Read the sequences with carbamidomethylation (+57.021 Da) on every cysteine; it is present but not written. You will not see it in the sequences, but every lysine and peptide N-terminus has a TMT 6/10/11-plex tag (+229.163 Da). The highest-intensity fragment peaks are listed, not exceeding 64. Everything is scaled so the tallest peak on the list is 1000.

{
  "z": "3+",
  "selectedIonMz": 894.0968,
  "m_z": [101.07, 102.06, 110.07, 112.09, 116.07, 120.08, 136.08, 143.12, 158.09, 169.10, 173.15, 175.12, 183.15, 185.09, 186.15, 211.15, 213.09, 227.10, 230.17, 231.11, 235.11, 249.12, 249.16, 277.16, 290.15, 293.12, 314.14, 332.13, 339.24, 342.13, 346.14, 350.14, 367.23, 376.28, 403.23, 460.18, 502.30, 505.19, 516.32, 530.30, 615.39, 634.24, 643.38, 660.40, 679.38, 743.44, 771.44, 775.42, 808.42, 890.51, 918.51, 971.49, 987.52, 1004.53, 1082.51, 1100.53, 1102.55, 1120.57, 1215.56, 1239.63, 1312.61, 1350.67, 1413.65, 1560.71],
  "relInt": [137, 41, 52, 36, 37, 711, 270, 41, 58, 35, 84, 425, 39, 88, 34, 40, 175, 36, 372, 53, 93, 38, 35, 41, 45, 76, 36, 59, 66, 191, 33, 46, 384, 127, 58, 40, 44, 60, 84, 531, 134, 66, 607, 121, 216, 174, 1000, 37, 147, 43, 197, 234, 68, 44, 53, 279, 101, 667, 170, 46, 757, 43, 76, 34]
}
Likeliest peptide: HYLQFSDFTPDEYEYLLDR
Certainty: 99%
Close rivals: none
Chemical formula: C122[13C]4H175N26[15N]O38
Calculated mass: 2679.2696 Da
Precursor error: -0.4 ppm
Backbone bonds with an ion: 17 of 18
Precursor neutral mass: 2679.269 Da
Residues the ladder does not order: S6-D7
Annotated peaks: immonium Q 101.07; immonium E 102.06; immonium H 110.07; immonium R-NH3 112.09; immonium F 120.08; immonium Y 136.08; y1-NH3 158.09; y1 175.12; PD-CO internal 185.09; PD internal 213.09; tag ion 230.17; FT-H2O internal 231.11; FS internal 235.11; FT internal 249.12; YL-CO internal 249.16; YL internal 277.16; y2 290.15; EY internal 293.12; TPD internal 314.14; FSD-H2O internal 332.13; a1 339.24; PDE internal 342.13; FSD internal 350.14; b1 367.23; y3 403.23; a2 502.30; PDEY internal 505.19; y4 516.32; b2 530.30; a3 615.39; PDEYE internal 634.24; b3 643.38; y5 679.38; a4 743.44; b4 771.44; y6 808.42; a5 890.51; b5 918.51; y7 971.49; b6-H2O 987.52; y8-H2O 1082.51; y8 1100.53; b7-H2O 1102.55; b7 1120.57; y9 1215.56; y10 1312.61; b9-H2O 1350.67; y11 1413.65

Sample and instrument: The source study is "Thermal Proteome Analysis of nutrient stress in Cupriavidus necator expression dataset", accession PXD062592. Taxon: Cupriavidus necator H16. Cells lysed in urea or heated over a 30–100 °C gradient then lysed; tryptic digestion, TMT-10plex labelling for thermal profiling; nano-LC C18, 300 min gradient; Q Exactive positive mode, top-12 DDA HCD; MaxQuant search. Recorded for this sample: strain: H16; material: cells. Digestion of the proteins employed trypsin. These spectra were measured on Q Exactive. Where isotope peaks gave a fragment's charge, it was converted to its singly charged m/z.